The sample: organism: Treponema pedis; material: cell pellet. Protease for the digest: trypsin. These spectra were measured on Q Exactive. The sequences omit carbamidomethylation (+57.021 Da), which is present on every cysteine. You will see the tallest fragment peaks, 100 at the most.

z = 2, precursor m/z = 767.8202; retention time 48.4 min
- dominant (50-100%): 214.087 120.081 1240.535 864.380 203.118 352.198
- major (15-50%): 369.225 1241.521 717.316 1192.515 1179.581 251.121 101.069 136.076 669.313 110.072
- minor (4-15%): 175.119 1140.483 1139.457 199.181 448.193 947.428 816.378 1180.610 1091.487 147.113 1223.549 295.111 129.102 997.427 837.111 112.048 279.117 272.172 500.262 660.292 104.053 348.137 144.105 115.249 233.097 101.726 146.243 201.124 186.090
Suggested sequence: FM[+15.9949]TGSMFGCMPPR (strong, 90%); else FMTGSM[+15.9949]FGCMPPR (very weak, 5%)
Mods: oxidation on M2; Chemical formula: C65H99N17O18S4; Precursor mass error: +1.4 ppm; Cleavages seen: 9 of 12; Observed mass: 1533.626 Da; Cleavage: one end was not made by the enzyme; Residues whose order the peaks leave open: F1-M2, G4-M6
Peak identities (best match):
y1 175.12
y2 272.17
y3 369.23
y4 500.26
y5 660.29
y6 717.32
y7 864.38
y10 1139.46
y11 1240.54
b2 295.11
y3-17 352.20
MF-28 internal 251.12
MF internal 279.12
immonium M 104.05
immonium F 120.08